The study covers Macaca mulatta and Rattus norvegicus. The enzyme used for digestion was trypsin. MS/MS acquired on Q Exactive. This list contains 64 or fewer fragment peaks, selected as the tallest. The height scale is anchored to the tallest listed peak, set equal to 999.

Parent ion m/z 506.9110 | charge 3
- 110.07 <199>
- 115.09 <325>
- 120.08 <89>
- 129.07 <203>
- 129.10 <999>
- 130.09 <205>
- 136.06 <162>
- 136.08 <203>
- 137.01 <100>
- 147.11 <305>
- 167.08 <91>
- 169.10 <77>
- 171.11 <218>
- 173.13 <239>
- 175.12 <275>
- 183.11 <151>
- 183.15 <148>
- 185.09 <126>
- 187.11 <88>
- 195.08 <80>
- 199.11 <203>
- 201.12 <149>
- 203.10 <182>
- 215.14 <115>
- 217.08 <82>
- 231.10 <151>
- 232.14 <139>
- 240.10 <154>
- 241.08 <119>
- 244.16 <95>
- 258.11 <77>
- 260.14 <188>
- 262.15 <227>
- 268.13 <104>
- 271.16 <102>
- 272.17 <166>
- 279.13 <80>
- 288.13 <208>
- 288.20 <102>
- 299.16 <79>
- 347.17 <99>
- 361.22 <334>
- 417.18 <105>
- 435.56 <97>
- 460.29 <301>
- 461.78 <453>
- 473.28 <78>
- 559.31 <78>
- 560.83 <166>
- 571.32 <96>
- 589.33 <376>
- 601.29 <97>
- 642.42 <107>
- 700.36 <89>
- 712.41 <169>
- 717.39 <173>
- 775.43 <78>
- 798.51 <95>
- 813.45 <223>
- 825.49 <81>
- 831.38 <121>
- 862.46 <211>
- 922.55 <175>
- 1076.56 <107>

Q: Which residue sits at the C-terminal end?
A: Arginine, R.

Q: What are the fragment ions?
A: 175.12 y1, 262.15 y2, 361.22 y3, 589.33 y5, 717.39 y6, 288.13 b2, 417.18 b3, 571.32 y5-18, 700.36 y6-17, 260.14 a2

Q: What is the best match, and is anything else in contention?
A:
  TWEEQQQEVVSR, very high, 99%

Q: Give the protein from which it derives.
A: Drebrin-like protein (DBNL, A0A1D5QI72, Macaca mulatta), residues 341 to 352 (not unique: other genes encoding it, 1).

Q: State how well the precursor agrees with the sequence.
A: Calculated m/z 506.9110 implies an error of +0.1 ppm.

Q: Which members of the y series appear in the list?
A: y1, y2, y3, y5 and y6.

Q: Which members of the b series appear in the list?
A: b2 and b3.